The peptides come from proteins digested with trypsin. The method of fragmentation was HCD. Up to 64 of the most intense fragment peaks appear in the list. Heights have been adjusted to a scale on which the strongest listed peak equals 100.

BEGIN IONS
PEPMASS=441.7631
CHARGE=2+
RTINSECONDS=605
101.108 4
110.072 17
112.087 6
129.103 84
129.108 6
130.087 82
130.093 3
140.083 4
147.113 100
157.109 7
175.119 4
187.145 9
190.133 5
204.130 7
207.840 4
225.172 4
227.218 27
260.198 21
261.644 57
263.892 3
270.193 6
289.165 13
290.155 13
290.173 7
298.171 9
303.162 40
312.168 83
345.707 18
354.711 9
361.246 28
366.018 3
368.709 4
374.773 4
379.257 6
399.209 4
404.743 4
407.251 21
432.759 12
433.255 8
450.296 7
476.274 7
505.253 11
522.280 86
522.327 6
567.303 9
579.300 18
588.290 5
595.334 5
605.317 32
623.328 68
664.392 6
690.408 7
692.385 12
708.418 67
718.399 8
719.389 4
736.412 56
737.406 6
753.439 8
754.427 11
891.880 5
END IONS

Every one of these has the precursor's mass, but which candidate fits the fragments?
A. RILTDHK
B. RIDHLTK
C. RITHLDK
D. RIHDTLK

D - RIHDTLK.

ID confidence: 99%
Ion assignments: 101.108 -> K immonium; 110.072 -> H immonium; 112.087 -> R-NH3 immonium; 129.103 -> y1-H2O; 130.087 -> y1-NH3; 147.113 -> y1; 260.198 -> y2; 261.644 -> b4 2+; 270.193 -> b2; 303.162 -> b5-H2O 2+; 312.168 -> b5 2+; 361.246 -> y3; 368.709 -> b6 2+; 379.257 -> a3; 407.251 -> b3; 432.759 -> precursor-H2O 2+; 476.274 -> y4; 505.253 -> b4-NH3; 522.280 -> b4; 595.334 -> a5; 605.317 -> b5-H2O; 623.328 -> b5; 708.418 -> a6; 718.399 -> b6-H2O; 719.389 -> b6-NH3; 736.412 -> b6